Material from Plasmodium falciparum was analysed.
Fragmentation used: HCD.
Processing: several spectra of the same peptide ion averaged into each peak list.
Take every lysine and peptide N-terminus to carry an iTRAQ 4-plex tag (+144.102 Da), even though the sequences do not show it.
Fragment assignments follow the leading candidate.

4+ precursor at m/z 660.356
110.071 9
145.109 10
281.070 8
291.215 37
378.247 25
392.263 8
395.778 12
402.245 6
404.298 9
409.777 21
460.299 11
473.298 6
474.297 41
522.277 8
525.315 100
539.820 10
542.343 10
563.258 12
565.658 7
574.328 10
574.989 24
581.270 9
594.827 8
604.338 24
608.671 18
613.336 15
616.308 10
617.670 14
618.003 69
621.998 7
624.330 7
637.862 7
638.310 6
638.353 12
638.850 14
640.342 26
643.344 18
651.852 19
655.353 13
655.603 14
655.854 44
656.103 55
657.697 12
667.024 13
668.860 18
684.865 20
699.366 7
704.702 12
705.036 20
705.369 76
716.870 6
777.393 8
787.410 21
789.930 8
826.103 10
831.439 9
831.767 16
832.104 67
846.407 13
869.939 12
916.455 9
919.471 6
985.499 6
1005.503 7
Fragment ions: 291.215 [y1], 378.247 [y2], 525.315 [y3], 640.342 [y4], 787.410 [y5], 916.455 [y6], 594.827 [y7^2+], 651.852 [y8^2+], 846.407 [y11^2+], 409.777 [b3^2+], 474.297 [b4^2+], 539.820 [b5^2+], 604.338 [b6^2+], 668.860 [b7^2+], 574.989 [b9^3+], 618.003 [b10^3+], 667.024 [b11^3+], 705.369 [b12^3+], 716.870 [b8-H2O^2+], 655.854 [parent-H2O^4+], 656.103 [parent-NH3^4+], 402.245 [internal KE], 145.109 [whole tag]
Possible peptides:
#1 KKEEMEENKEFDFSK (high)
Mods: only the fixed ones
Molecular formula: C103[13C]15H188N25[15N]5O35S
Monoisotopic mass: 2637.3929 Da
Backbone bonds with an ion: 12 of 14
Residues the ladder does not order: K1-E3